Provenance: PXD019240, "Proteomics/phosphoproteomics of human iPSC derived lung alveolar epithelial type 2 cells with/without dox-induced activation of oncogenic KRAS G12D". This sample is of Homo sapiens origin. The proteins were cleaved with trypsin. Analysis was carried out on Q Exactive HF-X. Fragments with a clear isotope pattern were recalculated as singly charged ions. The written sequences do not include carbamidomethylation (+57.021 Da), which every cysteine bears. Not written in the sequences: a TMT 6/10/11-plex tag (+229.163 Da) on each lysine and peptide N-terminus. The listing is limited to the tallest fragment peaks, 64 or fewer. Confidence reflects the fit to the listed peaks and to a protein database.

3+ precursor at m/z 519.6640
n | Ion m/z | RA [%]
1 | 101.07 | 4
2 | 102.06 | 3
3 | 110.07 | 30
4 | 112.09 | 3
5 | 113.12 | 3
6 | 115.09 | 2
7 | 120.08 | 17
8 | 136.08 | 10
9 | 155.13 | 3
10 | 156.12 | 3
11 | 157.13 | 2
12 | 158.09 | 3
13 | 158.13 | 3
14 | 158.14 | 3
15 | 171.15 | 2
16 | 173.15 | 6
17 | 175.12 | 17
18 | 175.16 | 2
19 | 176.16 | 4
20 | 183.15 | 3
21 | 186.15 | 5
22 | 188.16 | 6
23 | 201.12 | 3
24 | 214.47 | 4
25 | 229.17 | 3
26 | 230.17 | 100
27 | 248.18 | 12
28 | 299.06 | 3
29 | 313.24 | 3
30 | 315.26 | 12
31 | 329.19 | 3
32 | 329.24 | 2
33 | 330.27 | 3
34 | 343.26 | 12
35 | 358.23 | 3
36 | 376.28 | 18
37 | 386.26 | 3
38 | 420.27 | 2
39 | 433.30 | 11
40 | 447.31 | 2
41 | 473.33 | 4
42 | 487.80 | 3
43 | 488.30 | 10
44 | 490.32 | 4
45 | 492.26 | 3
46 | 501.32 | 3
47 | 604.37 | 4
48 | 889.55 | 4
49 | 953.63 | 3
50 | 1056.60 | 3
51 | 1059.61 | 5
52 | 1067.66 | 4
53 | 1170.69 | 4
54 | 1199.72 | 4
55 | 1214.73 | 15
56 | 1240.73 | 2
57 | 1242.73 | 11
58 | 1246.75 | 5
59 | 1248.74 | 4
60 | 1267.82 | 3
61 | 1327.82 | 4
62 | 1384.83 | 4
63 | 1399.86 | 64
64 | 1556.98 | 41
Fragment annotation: y1 +K at 376.28 | y2 +G at 433.30 | y4 +YK at 953.63 | y5 +N at 1067.66 | y6 +F at 1214.73 | b1 +I at 343.26 | b2 +F at 490.32 | b3 +N at 604.37 | a1 at 315.26 | prec at 1556.98 | immonium F at 120.08 | immonium Y at 136.08 | whole tag at 230.17
First choice: IFNYKGK (prob. 98%)
Modified residues: only the fixed ones
Monoisotopic mass: 1555.9695 Da
Error: +0.4 ppm
Backbone bonds with an ion: 5 of 6
Termini: one end was not made by the enzyme